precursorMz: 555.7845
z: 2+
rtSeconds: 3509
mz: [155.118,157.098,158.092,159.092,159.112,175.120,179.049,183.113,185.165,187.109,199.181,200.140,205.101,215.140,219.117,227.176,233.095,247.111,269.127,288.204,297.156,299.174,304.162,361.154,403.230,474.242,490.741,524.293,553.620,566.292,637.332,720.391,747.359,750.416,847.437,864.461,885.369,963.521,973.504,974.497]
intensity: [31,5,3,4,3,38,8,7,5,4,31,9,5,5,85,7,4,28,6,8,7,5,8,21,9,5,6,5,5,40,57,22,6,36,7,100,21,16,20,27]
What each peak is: 175.120 [y1], 304.162 [y2], 403.230 [y3], 566.292 [y4], 637.332 [y5], 750.416 [y6], 864.461 [y7], 963.521 [y8], 247.111 [b2], 361.154 [b3], 474.242 [b4], 158.092 [y1-NH3], 847.437 [y7-NH3], 183.113 [b2-CH4SO], 297.156 [b3-CH4SO], 219.117 [a2], 299.174 [int. NLA]
Interpretation: M[Oxidation]VNLAYVER
Estimated confidence: 99%
Molecular formula: C48H79N13O15S
Calculated monoisotopic mass: 1109.5539 Da
Precursor mass error: +0.5 ppm
Matched intensity: 66%
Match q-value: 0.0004
Source protein: Ca2+-dependent membrane-binding protein annexin (THAPSDRAFT_268316, B8BV10)

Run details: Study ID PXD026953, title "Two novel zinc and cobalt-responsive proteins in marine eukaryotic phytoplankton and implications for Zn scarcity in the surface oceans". Sample details: organism: Thalassiosira pseudonana; strain: CCMP1335; material: whole cells; treatment: cobalt added (no zinc); time: log phase; medium: EDTA-buffered trace metal seawater medium. The digesting enzyme was trypsin. Analysis was carried out on Q Exactive.